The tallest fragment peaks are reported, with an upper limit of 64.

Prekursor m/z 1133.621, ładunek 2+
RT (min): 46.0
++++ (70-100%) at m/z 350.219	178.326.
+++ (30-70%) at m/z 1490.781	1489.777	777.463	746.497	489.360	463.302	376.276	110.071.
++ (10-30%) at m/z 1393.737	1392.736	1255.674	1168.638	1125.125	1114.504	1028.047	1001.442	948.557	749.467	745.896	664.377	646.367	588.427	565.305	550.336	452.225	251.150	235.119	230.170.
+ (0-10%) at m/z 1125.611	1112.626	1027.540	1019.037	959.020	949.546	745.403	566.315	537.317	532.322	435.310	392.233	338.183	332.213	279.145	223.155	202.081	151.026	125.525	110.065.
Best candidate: VIHLSNLPHSGYSDSAVLK[+229.1629]
Conf.: 0.99
PTMs: a TMT 6/10/11-plex tag on K19
Calculated monoisotopic mass: 2265.2320 Da
Cleavages seen: 14 of 18
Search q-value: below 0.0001
Protein match: Matrin-3 (MATR3, P43243)
Measured neutral mass: 2265.227 Da
What each peak is:
ion	m/z
b_3	350.219
y_12 13C	1490.781
y_12	1489.777
b_7	777.463
y_1	376.276
immonium H	110.071
y_5	746.497
y_2	489.360
b_4	463.302
internal IH	251.150
y_10	1255.674
b_6	664.377
b_6-H2O	646.367
cleaved tag	230.170
internal HLSN	452.225
y_9	1168.638
internal PH	235.119
y_11 13C	1393.737
y_3	588.427
y_7	948.557
p-NH3++	1125.125
b_5	550.336
a_7	749.467
y_11	1392.736
y_16++	959.020
b_5-H2O	532.322
y_17-NH3++	1019.037
y_17++	1027.540
y_12++	745.403
a_4	435.310
internal SN	202.081
internal HLS	338.183
b_3-H2O	332.213
internal IH-CO	223.155

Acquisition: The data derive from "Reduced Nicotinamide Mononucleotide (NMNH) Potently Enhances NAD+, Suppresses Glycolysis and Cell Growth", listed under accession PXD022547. Source species: Homo sapiens. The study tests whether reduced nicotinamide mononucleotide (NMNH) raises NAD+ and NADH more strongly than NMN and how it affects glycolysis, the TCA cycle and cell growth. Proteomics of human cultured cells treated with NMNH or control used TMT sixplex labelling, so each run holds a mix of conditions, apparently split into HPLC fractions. Sample conditions: material: cultured cells. Protease: trypsin. Spectra from Orbitrap Fusion Lumos, fragmentation method HCD.